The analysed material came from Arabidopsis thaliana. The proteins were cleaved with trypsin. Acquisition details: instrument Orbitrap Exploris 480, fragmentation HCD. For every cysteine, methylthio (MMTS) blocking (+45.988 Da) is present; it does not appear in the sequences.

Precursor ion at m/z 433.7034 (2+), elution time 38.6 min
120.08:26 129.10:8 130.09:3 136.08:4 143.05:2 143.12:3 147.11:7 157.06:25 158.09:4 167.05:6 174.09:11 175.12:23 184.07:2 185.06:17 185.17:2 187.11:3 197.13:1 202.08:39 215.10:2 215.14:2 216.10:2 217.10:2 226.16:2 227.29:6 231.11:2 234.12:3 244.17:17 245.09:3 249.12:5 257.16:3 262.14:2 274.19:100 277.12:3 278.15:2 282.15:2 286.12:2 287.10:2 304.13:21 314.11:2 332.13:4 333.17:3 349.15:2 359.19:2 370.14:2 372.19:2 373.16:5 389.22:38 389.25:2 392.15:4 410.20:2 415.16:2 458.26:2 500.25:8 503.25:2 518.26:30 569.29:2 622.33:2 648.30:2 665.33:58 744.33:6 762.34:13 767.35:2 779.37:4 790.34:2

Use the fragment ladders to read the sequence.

The neutral mass is 865.392 Da for the 2+ precursor at m/z 433.7034.

y-ion ladder, read starting at the C-terminus, from H2O plus a proton (19.018):
y1 175.12: +156.10 = R
y2 274.19: +99.07 = V
y3 389.22: +115.03 = D
y4 518.26: +129.04 = E
y5 665.33: +147.07 = F
y6 779.37: +114.04 = N
From the final y ion to the whole peptide (MH+): 87.03 = S

Beginning at a proton (1.007), read the b ions from the N-terminus:
b2 202.08: +201.07 = a mass that would fit N + S
b3 349.15: +147.07 = F

Result: SNFEDVR, 865.393 Da (calculated).

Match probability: 0.99
Fragment ions: 175.12 = y1, 274.19 = y2, 389.22 = y3, 518.26 = y4, 665.33 = y5, 333.17 = y5^2+, 779.37 = y6, 202.08 = b2, 349.15 = b3, 158.09 = y1-NH3, 257.16 = y2-NH3, 372.19 = y3-NH3, 500.25 = y4-H2O, 648.30 = y5-NH3, 762.34 = y6-NH3, 184.07 = b2-H2O, 185.06 = b2-NH3, 332.13 = b3-NH3, 174.09 = a2, 187.11 = int DV-CO, 215.10 = int DV, 249.12 = int FE-CO, 277.12 = int FE, 392.15 = int FED, 120.08 = Imm-F